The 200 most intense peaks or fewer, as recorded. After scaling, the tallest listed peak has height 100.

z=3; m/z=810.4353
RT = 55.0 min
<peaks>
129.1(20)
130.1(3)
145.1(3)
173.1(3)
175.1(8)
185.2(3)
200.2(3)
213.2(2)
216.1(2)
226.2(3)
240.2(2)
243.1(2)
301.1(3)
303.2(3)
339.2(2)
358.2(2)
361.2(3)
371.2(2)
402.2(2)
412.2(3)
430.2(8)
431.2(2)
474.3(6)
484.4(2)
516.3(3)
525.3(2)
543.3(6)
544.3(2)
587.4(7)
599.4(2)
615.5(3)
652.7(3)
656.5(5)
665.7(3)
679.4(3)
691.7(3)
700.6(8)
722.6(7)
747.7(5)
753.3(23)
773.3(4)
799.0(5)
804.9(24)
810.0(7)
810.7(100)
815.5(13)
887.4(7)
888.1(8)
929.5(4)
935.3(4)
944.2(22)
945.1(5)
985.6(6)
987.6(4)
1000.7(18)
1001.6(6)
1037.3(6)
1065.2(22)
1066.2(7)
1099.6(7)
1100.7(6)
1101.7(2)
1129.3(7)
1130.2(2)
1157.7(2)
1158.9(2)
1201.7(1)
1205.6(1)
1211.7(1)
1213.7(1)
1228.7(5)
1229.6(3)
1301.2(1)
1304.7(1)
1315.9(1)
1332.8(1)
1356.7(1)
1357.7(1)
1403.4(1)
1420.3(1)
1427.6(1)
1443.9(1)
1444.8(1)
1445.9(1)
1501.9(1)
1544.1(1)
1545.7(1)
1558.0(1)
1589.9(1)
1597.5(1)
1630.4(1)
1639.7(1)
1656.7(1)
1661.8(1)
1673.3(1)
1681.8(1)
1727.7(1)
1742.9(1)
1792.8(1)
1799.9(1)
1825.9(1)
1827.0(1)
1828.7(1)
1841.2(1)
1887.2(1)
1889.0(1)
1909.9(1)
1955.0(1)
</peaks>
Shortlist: {"TAKEIIDNTSKENGIDIILADR": 0.99}
Calculated monoisotopic mass: 2428.2809 Da
Intensity explained: 48%
Stretches of unproven order: T1-A2, D7-N8, G14-I15, A20-D21
Peak identities:
145.1,a2
173.1,b2
175.1,y1
301.1,b3
361.2,y3
402.2,a4
412.2,b4-18
430.2,b4
431.2,b4 M+1
474.3,y4
525.3,b5-18
543.3,b5
544.3,b5 M+1
587.4,y5
652.7,b18^3
656.5,b6
665.7,b12^2
700.6,y6
722.6,y13^2
753.3,b7-18 or y20^3
773.3,y14^2
799.0,b15-18^2
815.5,y7
887.4,y16^2
944.2,y17^2
985.6,y9
1000.7,y18^2
1065.2,y19^2
1099.6,y10
1100.7,y10 M+1
1129.3,y20^2
1201.7,b11
1211.7,y11-17
1228.7,y11
1229.6,y11 M+1
1356.7,y12
1443.9,y13
1444.8,b13
1445.9,b13 M+1

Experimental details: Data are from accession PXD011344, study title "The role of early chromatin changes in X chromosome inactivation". Sample organism: Mus musculus. Sample conditions: strain: TX1072 female embryonic stem cell line or derived clone; material: embryonic stem cell nuclear extract; extract: anti-FLAG immunoprecipitation, on-bead digest. Proteolysis was carried out with trypsin. The instrument was Orbitrap Fusion, and the fragmentation method was HCD. MS2 resolution: low (0.5 m/z tolerance).